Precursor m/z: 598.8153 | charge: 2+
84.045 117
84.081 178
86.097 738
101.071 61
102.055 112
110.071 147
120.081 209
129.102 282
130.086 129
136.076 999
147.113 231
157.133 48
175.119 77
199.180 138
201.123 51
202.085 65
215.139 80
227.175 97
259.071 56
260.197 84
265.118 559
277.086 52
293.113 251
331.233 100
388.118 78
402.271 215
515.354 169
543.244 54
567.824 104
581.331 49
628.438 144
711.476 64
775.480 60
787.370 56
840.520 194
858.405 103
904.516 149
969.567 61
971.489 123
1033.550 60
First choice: YEEM(+15.99)IIAAIK
Certainty: 99%
Modified residues: oxidation on M4; Molecular formula: C54H89N11O17S; Theoretical neutral mass: 1195.6159 Da; Precursor error: +0.2 ppm; Share of listed intensity explained: 78%; Bonds covered: 9 of 9; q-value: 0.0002; Neutral mass: 1195.616 Da; Order not shown by the fragments: none
Peak labels: {"imm E-H2O": 84.045, "imm K-NH3": 84.081, "imm L/I": 86.097, "imm E": 102.055, "y1-H2O+": 129.102, "y1-NH3+": 130.086, "imm Y": 136.076, "y1+": 147.113, "int II-CO": 199.180, "int II": 227.175, "y2+": 260.197, "a2+": 265.118, "int EM(+15.99)": 277.086, "b2+": 293.113, "y3+": 331.233, "y4+": 402.271, "y5+": 515.354, "y6+": 628.438, "y7-CH4SO+": 711.476, "y7+": 775.480, "y8-CH4SO+": 840.520, "y8+": 904.516, "y9+": 1033.550}

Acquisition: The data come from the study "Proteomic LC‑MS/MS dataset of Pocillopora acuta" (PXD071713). The sample was taken from Pocillopora acuta. enzyme=trypsin. Run on Q Exactive HF, fragmented with HCD.